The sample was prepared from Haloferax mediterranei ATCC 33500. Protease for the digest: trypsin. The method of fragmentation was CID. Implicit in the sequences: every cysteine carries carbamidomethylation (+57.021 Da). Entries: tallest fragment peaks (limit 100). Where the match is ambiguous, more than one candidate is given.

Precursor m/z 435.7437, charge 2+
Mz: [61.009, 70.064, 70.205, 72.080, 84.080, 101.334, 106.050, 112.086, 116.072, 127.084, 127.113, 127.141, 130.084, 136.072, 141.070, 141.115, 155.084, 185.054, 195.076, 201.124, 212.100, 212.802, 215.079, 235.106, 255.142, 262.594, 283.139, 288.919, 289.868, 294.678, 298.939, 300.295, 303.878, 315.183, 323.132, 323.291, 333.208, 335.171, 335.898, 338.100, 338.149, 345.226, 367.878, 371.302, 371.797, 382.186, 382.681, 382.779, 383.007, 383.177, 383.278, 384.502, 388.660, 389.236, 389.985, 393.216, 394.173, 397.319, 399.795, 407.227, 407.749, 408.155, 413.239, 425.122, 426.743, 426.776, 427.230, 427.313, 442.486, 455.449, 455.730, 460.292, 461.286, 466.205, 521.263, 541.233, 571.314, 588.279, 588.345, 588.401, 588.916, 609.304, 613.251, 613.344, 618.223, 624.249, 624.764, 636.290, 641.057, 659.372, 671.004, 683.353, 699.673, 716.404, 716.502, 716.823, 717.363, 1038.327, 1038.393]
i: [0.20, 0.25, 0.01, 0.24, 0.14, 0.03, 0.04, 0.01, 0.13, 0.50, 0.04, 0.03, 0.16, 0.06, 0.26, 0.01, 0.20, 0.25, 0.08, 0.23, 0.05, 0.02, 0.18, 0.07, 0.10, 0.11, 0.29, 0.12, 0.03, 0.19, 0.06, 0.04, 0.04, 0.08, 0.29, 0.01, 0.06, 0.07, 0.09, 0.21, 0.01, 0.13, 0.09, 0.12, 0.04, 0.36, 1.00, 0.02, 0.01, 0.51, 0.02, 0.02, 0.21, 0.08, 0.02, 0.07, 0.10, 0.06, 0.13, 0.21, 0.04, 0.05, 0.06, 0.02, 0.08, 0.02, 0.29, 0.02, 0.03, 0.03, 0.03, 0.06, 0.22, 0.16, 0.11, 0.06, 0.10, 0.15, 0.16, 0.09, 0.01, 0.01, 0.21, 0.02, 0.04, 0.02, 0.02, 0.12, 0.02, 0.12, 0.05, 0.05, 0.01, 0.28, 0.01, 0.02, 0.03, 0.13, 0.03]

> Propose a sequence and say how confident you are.
- GPGAQATIR | 0.95

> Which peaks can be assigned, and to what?
460.292: y4+ | 588.345: y5+ | 294.678: y5++ | 659.372: y6+ | 716.404: y7+ | 407.227: y8++ | 155.084: b2+ | 212.100: b3+ | 283.139: b4+ | 571.314: y5-NH3+ | 394.173: b5-NH3+ | 127.084: a2+ | 255.142: a4+ | 426.743: prec-H2O++ | 427.230: prec-NH3++ | 70.064: immonium P | 112.086: immonium R-NH3